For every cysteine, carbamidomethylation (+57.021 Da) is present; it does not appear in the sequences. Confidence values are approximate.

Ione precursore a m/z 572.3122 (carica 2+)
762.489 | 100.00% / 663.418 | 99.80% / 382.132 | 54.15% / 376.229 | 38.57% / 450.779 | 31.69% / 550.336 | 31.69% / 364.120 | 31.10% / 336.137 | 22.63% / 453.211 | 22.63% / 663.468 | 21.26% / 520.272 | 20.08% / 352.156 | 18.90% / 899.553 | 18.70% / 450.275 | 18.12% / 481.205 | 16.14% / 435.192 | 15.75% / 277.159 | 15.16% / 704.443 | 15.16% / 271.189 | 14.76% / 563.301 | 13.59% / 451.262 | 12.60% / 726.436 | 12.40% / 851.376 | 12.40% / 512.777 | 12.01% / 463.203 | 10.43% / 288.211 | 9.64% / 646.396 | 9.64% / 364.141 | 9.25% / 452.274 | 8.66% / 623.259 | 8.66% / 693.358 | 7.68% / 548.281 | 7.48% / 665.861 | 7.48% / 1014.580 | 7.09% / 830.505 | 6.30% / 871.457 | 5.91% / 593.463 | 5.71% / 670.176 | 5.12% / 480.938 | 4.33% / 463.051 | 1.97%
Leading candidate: EDHVLVYIR
How sure: high, 99%
Close rivals: nothing close
Molecular formula: C52H82N14O15; Theoretical neutral mass: 1142.6084 Da; Backbone bonds with an ion: 6 of 8; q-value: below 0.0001; Precursor neutral mass: 1142.610 Da; Order not fixed by the main ion series: Y7-R9
Annotation:
762.489 | 100.00% y(6) / 663.418 | 99.80% y(5) / 382.132 | 54.15% b(3) / 376.229 | 38.57% unknown / 450.779 | 31.69% unknown / 550.336 | 31.69% y(4) / 364.120 | 31.10% b(3)-H2O / 336.137 | 22.63% unknown / 453.211 | 22.63% a(4) / 663.468 | 21.26% unknown / 520.272 | 20.08% unknown / 352.156 | 18.90% unknown / 899.553 | 18.70% y(7) / 450.275 | 18.12% y(7)^2 / 481.205 | 16.14% b(4) / 435.192 | 15.75% unknown / 277.159 | 15.16% unknown / 704.443 | 15.16% unknown / 271.189 | 14.76% unknown / 563.301 | 13.59% precursor-H2O^2 / 451.262 | 12.60% y(3) / 726.436 | 12.40% unknown / 851.376 | 12.40% unknown / 512.777 | 12.01% unknown / 463.203 | 10.43% unknown / 288.211 | 9.64% unknown / 646.396 | 9.64% y(5)-NH3 / 364.141 | 9.25% unknown / 452.274 | 8.66% unknown / 623.259 | 8.66% unknown / 693.358 | 7.68% b(6) / 548.281 | 7.48% unknown / 665.861 | 7.48% unknown / 1014.580 | 7.09% y(8) / 830.505 | 6.30% unknown / 871.457 | 5.91% unknown / 593.463 | 5.71% unknown / 670.176 | 5.12% unknown / 480.938 | 4.33% unknown / 463.051 | 1.97% unknown

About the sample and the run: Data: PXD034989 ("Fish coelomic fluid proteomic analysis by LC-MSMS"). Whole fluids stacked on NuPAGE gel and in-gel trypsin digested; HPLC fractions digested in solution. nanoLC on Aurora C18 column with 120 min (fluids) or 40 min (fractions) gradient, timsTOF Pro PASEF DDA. Peptides were produced with trypsin as the protease. The measurements were made on timsTOF Pro.